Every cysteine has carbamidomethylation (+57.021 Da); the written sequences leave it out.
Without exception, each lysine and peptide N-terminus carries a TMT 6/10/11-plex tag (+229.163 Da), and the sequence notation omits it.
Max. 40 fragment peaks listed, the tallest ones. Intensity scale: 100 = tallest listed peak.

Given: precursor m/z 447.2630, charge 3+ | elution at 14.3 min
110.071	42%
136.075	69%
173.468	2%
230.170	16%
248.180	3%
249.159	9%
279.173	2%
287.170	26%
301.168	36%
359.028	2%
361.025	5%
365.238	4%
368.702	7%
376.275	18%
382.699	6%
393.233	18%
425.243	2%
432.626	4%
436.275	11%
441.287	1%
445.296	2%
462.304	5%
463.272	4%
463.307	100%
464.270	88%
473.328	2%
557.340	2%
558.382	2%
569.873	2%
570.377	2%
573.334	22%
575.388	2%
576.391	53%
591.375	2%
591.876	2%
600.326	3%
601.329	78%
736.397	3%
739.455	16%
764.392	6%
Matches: {"YAHYISK": "99%"}
Mods: only the fixed ones
Monoisotopic mass: 1338.7702 Da
Mass error: -2.2 ppm
Explained intensity: 87%
Bonds covered: 6 of 6
Protein's organism: Chaetomium thermophilum
Neutral mass: 1338.767 Da
Residues whose order the peaks leave open: none
Peak assignments:
376.275	y1 +K
463.307	y2 +S
576.391	y3 +I
739.455	y4 +Y
393.233	b1 +Y
464.270	b2 +A
601.329	b3 +H
301.168	b3 2+
764.392	b4 +Y
382.699	b4 2+
445.296	y2-H2O
558.382	y3-H2O
365.238	a1
436.275	a2
573.334	a3
736.397	a4
110.071	immonium H
136.075	immonium Y
230.170	whole tag

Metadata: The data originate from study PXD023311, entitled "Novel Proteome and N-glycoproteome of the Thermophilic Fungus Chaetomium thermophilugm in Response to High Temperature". Derived from Thermochaetoides thermophila. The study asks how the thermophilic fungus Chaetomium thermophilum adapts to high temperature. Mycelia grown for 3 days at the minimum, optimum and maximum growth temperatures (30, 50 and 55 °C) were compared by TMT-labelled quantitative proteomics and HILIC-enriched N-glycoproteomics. Sample conditions: strain: CGMCC 3.17990; material: mycelium; medium: CCM medium; time: 3 days growth; temperature: 30, 50 and 55 °C mixed in one TMT set; fraction: 18. Enzyme: trypsin. The measurements used Q Exactive Plus as the mass spectrometer and HCD for fragmentation.